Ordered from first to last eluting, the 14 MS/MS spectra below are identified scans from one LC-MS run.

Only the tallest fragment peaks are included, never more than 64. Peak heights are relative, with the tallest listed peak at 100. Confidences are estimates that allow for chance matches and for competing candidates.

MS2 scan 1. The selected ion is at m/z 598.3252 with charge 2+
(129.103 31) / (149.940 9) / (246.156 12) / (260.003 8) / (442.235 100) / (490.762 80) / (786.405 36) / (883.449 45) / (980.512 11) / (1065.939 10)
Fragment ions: 246.156 y2; 786.405 y7; 883.449 y8; 442.235 y8++; 980.512 y9; 490.762 y9++
Ranking:
1) KSPPPAKDEAR, probability 0.90
Mods: none
Elemental formula: C51H86N16O17
Backbone bonds with an ion: 4 of 10
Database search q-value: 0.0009
Order taken from the database: K1-S2, P5-E9, A10-R11

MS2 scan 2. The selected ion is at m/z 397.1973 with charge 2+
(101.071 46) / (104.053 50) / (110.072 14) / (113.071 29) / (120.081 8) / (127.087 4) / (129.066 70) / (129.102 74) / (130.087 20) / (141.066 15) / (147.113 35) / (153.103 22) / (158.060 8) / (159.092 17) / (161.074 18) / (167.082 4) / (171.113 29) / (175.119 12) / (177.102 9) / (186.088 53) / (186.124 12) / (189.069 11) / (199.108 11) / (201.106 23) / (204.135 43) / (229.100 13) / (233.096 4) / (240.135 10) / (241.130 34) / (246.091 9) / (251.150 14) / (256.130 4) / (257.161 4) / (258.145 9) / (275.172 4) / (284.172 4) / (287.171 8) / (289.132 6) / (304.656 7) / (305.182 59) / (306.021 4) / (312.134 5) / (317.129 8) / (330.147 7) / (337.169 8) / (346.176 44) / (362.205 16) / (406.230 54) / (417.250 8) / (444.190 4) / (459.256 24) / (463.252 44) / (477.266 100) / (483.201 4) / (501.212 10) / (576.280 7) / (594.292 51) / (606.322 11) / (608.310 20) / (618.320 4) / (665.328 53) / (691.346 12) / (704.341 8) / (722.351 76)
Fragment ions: 147.113 y1; 204.135 y2; 305.182 y3; 406.230 y4; 477.266 y5; 608.310 y6; 304.656 y6++; 665.328 y7; 722.351 y8; 129.066 b2; 186.088 b3; 317.129 b4; 129.102 y1-H2O; 130.087 y1-NH3; 186.124 y2-H2O; 287.171 y3-H2O; 459.256 y5-H2O; 704.341 y8-H2O; 101.071 a2; 289.132 a4; 161.074 internal GM-CO; 189.069 internal GM; 246.091 internal GGM; 104.053 M immonium
Ranking:
1) AGGMATTGK, probability 0.99
Mods: none
Elemental formula: C31H56N10O12S
Backbone bonds with an ion: 8 of 8
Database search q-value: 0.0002
Order taken from the database: none

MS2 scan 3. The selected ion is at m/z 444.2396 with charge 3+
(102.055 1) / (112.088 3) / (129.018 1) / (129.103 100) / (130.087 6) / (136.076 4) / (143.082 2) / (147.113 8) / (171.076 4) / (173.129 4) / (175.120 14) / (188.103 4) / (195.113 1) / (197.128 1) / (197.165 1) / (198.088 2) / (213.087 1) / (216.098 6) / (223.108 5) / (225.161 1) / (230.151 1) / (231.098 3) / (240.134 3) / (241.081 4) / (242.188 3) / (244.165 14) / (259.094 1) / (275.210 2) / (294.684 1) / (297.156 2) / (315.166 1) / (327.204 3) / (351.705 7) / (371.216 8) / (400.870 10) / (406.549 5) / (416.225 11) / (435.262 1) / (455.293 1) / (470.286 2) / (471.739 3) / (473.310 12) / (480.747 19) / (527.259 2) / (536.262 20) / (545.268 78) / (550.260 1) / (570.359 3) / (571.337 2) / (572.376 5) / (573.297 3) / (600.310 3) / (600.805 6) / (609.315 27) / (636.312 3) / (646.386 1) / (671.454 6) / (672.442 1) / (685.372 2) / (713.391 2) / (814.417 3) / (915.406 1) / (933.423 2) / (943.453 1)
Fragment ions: 175.120 y1; 294.684 y5++; 351.705 y6++; 416.225 y7++; 480.747 y8++; 545.268 y9++; 609.315 y10++; 406.549 y10+++; 242.188 b2; 315.166 b5++; 371.216 y3-NH3; 470.286 y4-NH3; 571.337 y5-NH3; 685.372 y6-NH3; 814.417 y7-NH3; 943.453 y8-NH3; 471.739 y8-H2O++; 536.262 y9-H2O++; 600.310 y10-H2O++; 600.805 y10-NH3++; 225.161 b2-NH3; 188.103 internal NT-CO; 198.088 internal NT-H2O; 216.098 internal NT; 231.098 internal EE-CO; 241.081 internal EE-H2O; 259.094 internal EE; 102.055 E immonium; 112.088 R-NH3 immonium
Ranking:
1) LKEEENTVGRR, probability 0.99
Mods: none
Elemental formula: C54H95N19O20
Backbone bonds with an ion: 7 of 10
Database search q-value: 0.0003
Order taken from the database: T7-R10

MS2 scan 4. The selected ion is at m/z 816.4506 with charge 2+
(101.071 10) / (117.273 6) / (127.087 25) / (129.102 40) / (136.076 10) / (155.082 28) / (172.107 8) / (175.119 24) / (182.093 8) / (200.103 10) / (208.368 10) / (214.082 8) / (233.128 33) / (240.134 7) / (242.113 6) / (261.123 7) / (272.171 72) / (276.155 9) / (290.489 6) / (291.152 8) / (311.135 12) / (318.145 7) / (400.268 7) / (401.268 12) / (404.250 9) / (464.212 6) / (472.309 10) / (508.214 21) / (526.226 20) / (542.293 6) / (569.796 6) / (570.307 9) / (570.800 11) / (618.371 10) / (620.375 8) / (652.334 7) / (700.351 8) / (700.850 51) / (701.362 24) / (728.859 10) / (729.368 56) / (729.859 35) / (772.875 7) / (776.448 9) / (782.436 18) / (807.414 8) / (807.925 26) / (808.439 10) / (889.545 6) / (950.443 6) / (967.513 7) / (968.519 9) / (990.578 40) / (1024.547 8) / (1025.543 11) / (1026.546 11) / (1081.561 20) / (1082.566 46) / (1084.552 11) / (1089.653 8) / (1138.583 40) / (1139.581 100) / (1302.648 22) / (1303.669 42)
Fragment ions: 276.155 y2; 404.250 y3; 776.448 y7; 889.545 y8; 990.578 y9; 1089.653 y10; 200.103 b2; 129.102 y1-H2O; 182.093 b2-H2O; 311.135 b3-NH3; 526.226 b5-NH3; 101.071 a1; 172.107 a2
Ranking:
1) QAQNTVTLATSIKEK, probability 0.99
Mods: none
Elemental formula: C69H122N20O25
Backbone bonds with an ion: 7 of 14
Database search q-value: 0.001
Order taken from the database: Q1-A2, Q3-T5, A9-I12, E14-K15

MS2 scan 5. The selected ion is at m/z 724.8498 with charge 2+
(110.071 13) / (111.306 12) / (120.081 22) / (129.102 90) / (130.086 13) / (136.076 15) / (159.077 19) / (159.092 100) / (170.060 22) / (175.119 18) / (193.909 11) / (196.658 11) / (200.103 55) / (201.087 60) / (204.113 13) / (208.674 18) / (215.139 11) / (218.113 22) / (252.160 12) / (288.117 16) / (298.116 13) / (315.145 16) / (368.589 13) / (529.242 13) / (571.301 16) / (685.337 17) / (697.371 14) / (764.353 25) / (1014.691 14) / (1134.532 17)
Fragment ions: 218.113 y2; 764.353 y8; 1134.532 y11; 315.145 b2; 571.301 b4; 685.337 b5; 200.103 y2-H2O; 201.087 y2-NH3; 298.116 b2-NH3; 159.077 internal GT; 120.081 F immonium; 159.092 W immonium
Ranking:
1) WQKQNPSGFGTQA, probability 0.90
Mods: none
Elemental formula: C64H93N19O20
Backbone bonds with an ion: 4 of 12
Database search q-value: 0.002
Order taken from the database: W1-Q2, K3-Q4, P6-T11, Q12-A13

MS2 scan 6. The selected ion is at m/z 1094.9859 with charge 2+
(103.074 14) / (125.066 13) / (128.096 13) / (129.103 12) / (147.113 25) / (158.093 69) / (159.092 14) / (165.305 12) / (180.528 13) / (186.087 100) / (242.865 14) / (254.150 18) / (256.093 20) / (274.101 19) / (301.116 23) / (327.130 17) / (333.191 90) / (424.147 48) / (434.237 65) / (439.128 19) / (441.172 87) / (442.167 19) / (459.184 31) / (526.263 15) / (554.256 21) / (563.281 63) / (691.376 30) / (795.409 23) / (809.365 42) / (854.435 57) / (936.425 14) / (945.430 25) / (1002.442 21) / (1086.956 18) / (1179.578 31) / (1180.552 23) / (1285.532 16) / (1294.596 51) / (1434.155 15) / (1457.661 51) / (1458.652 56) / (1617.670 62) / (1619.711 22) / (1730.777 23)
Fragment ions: 147.113 y1; 333.191 y2; 434.237 y3; 563.281 y4; 691.376 y5; 854.435 y6; 1179.578 y9; 1294.596 y10; 1457.661 y11; 1617.670 y12; 809.365 y12++; 1730.777 y13; 1002.442 y16++; 186.087 b2; 301.116 b3; 459.184 b5; 129.103 y1-H2O; 936.425 y15-NH3++; 441.172 b5-H2O; 554.256 b6-H2O; 158.093 a2; 256.093 internal DGT-H2O; 274.101 internal DGT; 439.128 internal C[Carbamidomethyl]YD; 159.092 W immonium; 1458.652 y11 M+1
Ranking:
1) NADGTIC[Carbamidomethyl]YDSTHYKETWK, probability 0.99
Mods: carbamidomethylation on C7
Elemental formula: C95H137N25O33S
Backbone bonds with an ion: 13 of 17
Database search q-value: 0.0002
Order taken from the database: N1-A2, G4-T5, S10-H12

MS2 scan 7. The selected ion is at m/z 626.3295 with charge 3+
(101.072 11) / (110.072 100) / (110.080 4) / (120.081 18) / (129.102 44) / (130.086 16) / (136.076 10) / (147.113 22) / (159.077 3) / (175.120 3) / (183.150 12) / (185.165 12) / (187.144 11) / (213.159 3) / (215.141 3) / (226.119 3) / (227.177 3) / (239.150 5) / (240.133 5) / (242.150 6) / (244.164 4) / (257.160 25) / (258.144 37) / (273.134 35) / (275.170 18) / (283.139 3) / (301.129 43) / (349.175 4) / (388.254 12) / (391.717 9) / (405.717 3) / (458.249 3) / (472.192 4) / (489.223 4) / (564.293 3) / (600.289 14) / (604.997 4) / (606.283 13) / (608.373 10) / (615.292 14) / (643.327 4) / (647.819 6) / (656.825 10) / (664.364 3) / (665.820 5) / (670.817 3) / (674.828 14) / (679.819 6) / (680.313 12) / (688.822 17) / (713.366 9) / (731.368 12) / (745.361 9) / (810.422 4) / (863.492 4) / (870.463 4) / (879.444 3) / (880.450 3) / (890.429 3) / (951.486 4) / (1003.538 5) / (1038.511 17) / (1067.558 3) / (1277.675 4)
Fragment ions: 147.113 y1; 275.170 y2; 388.254 y3; 863.492 y8; 1067.558 y10; 1277.675 y12; 870.463 y16++; 301.129 b2; 472.192 b4; 600.289 b5; 349.175 b6++; 810.422 b7; 405.717 b7++; 615.292 b12++; 688.822 b13++; 745.361 b14++; 129.102 y1-H2O; 130.086 y1-NH3; 257.160 y2-H2O; 258.144 y2-NH3; 680.313 b6-NH3; 606.283 b12-H2O++; 679.819 b13-H2O++; 273.134 a2; 604.997 precursor-CH4SO+++; 159.077 internal GT; 227.177 internal II; 242.150 internal IQ; 101.072 Q immonium; 110.072 H immonium; 120.081 F immonium; 136.076 Y immonium
Ranking:
1) HYGNKPIGM[Oxidation]GGTFIIQK, probability 0.99
Mods: oxidation on M9
Elemental formula: C85H133N23O23S
Backbone bonds with an ion: 12 of 16
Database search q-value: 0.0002
Order taken from the database: G3-N4, G8-M9, G10-T12

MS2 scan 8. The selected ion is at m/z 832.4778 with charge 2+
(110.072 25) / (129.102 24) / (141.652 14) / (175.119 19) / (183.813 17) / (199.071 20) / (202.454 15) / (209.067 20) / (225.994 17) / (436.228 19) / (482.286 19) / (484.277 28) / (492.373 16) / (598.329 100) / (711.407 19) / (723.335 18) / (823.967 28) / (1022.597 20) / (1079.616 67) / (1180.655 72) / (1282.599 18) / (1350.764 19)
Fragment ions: 175.119 y1; 598.329 y6; 711.407 y7; 1022.597 y10; 1079.616 y11; 1180.655 y12; 1350.764 y14; 823.967 precursor-NH3++
Ranking:
1) KGQGLTGPTLLPGTPAR, probability 0.90
Mods: none
Elemental formula: C73H126N22O22
Backbone bonds with an ion: 7 of 16
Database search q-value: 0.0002
Order taken from the database: K1-Q3, G4-L5, P8-L10, P12-A16

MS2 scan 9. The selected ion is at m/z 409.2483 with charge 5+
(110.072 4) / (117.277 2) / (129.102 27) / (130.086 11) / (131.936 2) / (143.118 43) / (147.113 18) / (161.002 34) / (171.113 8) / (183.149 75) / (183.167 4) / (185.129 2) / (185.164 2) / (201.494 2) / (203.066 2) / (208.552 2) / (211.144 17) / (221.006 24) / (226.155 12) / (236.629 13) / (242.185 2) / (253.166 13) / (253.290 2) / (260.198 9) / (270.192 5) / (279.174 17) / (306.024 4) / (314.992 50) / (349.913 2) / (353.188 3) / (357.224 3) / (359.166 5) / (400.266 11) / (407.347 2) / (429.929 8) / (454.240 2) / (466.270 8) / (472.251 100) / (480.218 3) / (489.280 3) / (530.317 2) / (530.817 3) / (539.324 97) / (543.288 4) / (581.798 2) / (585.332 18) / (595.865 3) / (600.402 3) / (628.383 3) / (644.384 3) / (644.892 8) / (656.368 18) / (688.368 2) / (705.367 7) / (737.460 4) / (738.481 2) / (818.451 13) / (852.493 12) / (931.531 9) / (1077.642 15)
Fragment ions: 147.113 y1; 260.198 y2; 600.402 y5; 737.460 y6; 1077.642 y9; 539.324 y9++; 429.929 y11+++; 270.192 b2; 357.224 b3; 472.251 b4; 236.629 b4++; 585.332 b5; 656.368 b6; 852.493 b8; 595.865 b11++; 129.102 y1-H2O; 130.086 y1-NH3; 242.185 y2-H2O; 530.317 y9-H2O++; 253.166 b2-NH3; 454.240 b4-H2O; 143.118 internal AV-CO; 171.113 internal AV; 183.149 internal PI-CO; 185.129 internal IA; 203.066 internal SD; 211.144 internal PI; 226.155 internal PK; 359.166 internal RSD; 480.218 internal DHQV; 705.367 internal PKDHQV; 110.072 H immonium
Ranking:
1) LRSDIAVPIPKDHQVLIK, probability 0.99
Mods: none
Elemental formula: C93H160N26O25
Backbone bonds with an ion: 13 of 17
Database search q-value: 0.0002
Order taken from the database: L1-R2, P10-K11, Q14-L16

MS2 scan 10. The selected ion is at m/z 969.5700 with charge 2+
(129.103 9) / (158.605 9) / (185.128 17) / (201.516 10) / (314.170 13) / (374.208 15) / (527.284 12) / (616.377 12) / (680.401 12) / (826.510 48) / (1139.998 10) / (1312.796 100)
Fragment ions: 616.377 y5; 826.510 y7; 1312.796 y11; 185.128 b2; 314.170 b3; 527.284 b6; 129.103 y1-H2O; 374.208 internal PYL
Ranking:
1) IAEVGGVPYLLPLVNQKK, probability 0.90
Mods: none
Elemental formula: C91H152N22O24
Backbone bonds with an ion: 6 of 17
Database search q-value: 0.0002
Order taken from the database: I1-A2, V4-G6, P8-L11, P12-L13, V14-K18

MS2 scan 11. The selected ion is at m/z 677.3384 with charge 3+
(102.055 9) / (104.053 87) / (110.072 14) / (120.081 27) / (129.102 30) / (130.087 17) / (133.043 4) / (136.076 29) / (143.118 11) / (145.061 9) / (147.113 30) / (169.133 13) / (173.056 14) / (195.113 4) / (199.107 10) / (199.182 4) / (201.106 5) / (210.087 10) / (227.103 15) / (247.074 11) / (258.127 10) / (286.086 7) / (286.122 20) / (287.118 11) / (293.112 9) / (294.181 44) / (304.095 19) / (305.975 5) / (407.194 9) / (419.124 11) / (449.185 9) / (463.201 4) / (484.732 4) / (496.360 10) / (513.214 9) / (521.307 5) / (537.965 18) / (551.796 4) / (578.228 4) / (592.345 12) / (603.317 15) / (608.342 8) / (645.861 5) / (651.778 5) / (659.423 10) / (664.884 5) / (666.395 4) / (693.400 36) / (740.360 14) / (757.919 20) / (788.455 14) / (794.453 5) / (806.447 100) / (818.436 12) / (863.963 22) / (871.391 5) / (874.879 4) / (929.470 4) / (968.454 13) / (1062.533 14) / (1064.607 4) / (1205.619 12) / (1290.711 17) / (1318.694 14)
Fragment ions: 147.113 y1; 294.181 y2; 521.307 y5; 592.345 y6; 818.436 y8; 551.796 y10++; 608.342 y11++; 664.884 y12++; 693.400 y13++; 757.919 y14++; 806.447 y15++; 863.963 y16++; 929.470 y17++; 173.056 b2; 304.095 b3; 419.124 b4; 129.102 y1-H2O; 130.087 y1-NH3; 286.086 b3-H2O; 145.061 a2; 199.107 internal PE-CO; 227.103 internal PE; 247.074 internal MD; 666.395 internal PEGLLR; 102.055 E immonium; 104.053 M immonium; 120.081 F immonium
Ranking:
1) DGMDPEGLLRQPEAGGIFK, probability 0.99
Mods: none
Elemental formula: C88H140N24O29S
Backbone bonds with an ion: 13 of 18
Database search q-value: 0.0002
Order taken from the database: D1-G2, R10-Q11, P12-E13, G15-I17

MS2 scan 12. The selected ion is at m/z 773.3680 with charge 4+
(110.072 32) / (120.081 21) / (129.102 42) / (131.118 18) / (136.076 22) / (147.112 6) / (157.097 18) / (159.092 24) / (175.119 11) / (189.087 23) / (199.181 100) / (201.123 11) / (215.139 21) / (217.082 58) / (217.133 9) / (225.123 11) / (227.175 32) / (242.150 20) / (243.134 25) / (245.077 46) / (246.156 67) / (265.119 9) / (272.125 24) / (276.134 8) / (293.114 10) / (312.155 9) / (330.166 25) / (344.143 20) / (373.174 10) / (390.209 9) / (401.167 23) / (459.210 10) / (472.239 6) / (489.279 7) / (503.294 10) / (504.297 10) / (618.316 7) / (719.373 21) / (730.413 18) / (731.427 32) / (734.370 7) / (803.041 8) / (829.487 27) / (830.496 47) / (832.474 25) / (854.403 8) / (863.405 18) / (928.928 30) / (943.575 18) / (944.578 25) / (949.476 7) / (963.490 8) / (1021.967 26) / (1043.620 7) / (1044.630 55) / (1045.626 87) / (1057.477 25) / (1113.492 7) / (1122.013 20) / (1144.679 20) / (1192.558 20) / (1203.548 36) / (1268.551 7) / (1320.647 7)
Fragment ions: 175.119 y1; 246.156 y2; 489.279 y4; 618.316 y5; 719.373 y6; 963.490 y8; 1192.558 y10; 1320.647 y11; 734.370 y12++; 863.405 y14++; 928.928 y15++; 1021.967 y16++; 1057.477 y17++; 1122.013 y18++; 1203.548 y19++; 227.175 b2; 854.403 y14-H2O++; 1113.492 y18-NH3++; 199.181 a2; 312.155 internal LSE-H2O; 330.166 internal LSE; 373.174 internal EKD; 459.210 internal SELE; 120.081 F immonium; 136.076 Y immonium; 159.092 W immonium
Ranking:
1) LLSELEYEAWMEEFKNDMLTEKDAR, probability 0.99
Mods: none
Elemental formula: C136H208N32O46S2
Backbone bonds with an ion: 16 of 24
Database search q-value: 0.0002
Order taken from the database: S3-E6, N16-D17, M18-L19, K22-D23
Probable second peptide in the scan: GVDEVTIVNILTNR [z=2] - 157.097 b2; 272.125 b3; 390.209 y3; 401.167 b4; 503.294 y4; 829.487 y7; 1043.620 y9

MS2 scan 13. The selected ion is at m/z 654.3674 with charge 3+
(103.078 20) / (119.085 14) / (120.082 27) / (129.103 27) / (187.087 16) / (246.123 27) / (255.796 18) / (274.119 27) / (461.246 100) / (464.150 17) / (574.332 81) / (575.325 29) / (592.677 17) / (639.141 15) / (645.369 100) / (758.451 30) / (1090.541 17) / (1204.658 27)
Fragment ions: 461.246 y4; 574.332 y5; 645.369 y6; 758.451 y7; 1204.658 y11; 274.119 b2; 1090.541 b9; 246.123 a2; 120.082 F immonium
Ranking:
1) SWELLKEGFLLALTQGR, probability 0.90
Mods: none
Elemental formula: C91H145N23O25
Backbone bonds with an ion: 7 of 16
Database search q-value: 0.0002
Order taken from the database: S1-W2, E3-K6, E7-F9, T14-R17

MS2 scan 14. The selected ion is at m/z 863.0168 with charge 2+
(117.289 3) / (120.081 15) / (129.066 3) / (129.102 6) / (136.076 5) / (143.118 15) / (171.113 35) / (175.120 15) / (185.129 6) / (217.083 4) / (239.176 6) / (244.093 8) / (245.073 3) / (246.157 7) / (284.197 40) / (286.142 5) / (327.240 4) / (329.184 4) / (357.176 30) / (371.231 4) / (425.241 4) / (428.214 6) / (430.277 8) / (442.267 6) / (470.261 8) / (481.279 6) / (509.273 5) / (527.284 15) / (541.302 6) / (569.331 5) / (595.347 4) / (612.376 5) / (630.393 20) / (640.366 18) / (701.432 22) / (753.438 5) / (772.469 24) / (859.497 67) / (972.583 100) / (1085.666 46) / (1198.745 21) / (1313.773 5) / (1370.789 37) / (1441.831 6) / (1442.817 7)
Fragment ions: 175.120 y1; 246.157 y2; 430.277 y4; 630.393 y6; 701.432 y7; 772.469 y8; 859.497 y9; 972.583 y10; 1085.666 y11; 1198.745 y12; 1313.773 y13; 1370.789 y14; 1441.831 y15; 171.113 b2; 284.197 b3; 527.284 b6; 640.366 b7; 753.438 b8; 612.376 y6-H2O; 509.273 b6-H2O; 143.118 a2; 129.066 internal AG; 185.129 internal LA; 244.093 internal AGD; 286.142 internal GDL; 357.176 internal LAGD
Ranking:
1) AVLAGDLILSAASIALAR, probability 0.99
Mods: none
Elemental formula: C77H137N21O23
Backbone bonds with an ion: 14 of 17
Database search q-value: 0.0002
Order taken from the database: A1-V2, S13-I14, A15-L16

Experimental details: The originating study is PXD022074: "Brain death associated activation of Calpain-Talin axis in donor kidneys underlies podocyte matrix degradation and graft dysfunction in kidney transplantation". This one is from Homo sapiens. The study asks whether proteolytic degradation of podocyte cytoskeletal proteins in kidneys donated after brain death relates to post-transplant graft dysfunction. Pooled donor kidney biopsies from suboptimal and good outcome groups were separated by SDS-PAGE, and gel lanes were cut into slices for protein topography and migration analysis (PROTOMAP). Each pool was run in two aliquot lanes. Biopsies homogenised in RIPA with inhibitors; pools of five per outcome separated by SDS-PAGE, lanes cut into horizontal slices, in-gel reduction, alkylation and trypsin digestion; nano-UHPLC-MS/MS on Q Exactive HF, label-free. The sample: run type: fraction series; material: kidney cortex biopsy, pooled; fraction: gel slice 16. The sample was digested using trypsin. The peptides were measured on Q Exactive HF.